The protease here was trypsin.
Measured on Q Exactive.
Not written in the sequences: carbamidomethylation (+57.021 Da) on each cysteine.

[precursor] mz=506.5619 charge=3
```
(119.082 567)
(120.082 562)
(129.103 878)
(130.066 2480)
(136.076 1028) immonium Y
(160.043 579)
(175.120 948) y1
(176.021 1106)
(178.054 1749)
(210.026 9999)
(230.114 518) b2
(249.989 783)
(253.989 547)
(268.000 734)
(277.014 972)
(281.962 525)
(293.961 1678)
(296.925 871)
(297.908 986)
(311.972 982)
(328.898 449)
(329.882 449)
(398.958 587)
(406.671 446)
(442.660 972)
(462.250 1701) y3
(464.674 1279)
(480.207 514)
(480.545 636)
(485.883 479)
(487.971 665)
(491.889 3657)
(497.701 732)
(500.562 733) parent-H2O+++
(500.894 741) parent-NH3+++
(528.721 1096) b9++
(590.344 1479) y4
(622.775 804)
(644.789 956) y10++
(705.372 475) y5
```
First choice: TQAPDVYDKWTR with a calcium ion in place of two protons (+37.947 Da); the site is not settled - 40%